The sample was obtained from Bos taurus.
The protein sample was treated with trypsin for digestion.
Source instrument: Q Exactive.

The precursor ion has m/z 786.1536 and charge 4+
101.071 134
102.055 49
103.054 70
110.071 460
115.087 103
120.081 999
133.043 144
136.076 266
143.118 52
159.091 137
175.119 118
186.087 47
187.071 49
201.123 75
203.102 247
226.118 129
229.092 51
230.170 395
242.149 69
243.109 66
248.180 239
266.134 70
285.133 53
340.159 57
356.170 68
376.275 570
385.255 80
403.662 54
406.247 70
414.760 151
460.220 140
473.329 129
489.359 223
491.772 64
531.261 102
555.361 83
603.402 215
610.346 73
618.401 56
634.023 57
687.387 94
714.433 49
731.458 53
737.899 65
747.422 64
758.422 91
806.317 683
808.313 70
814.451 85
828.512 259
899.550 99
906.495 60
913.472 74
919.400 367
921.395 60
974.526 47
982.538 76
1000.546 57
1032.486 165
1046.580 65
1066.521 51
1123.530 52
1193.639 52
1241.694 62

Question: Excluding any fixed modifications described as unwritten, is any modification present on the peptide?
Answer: Yes. Modification entry: a TMT 6/10/11-plex tag on the N-terminus, carbamidomethylation on C4 and a TMT 6/10/11-plex tag on K23.

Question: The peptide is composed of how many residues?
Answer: Length: 23 residues.

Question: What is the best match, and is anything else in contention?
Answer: [TMT6plex]-DDAC[Carbamidomethyl]DLLVANNYFAHFFAPQNLK[TMT6plex] [99%]

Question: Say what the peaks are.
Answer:
376.28,y1
489.36,y2
603.40,y3
731.46,y4
828.51,y5
414.76,y5^2
899.55,y6
460.22,b2
531.26,b3
806.32,b5
919.40,b6
1032.49,b7
714.43,y4-NH3
406.25,y5-NH3^2
186.09,int AN
187.07,int DA
226.12,int PQ
229.09,int NN
243.11,int QN
285.13,int HF
340.16,int PQN
356.17,int FAH
101.07,Q immonium
110.07,H immonium
120.08,F immonium
133.04,C(cam) immonium
136.08,Y immonium
230.17,cleaved tag

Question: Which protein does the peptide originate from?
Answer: Inter-alpha-trypsin inhibitor heavy chain H1 (ITIH1, Q0VCM5), residues 260 to 282.

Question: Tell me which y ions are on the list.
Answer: y1, y2, y3, y4, y5 and y6.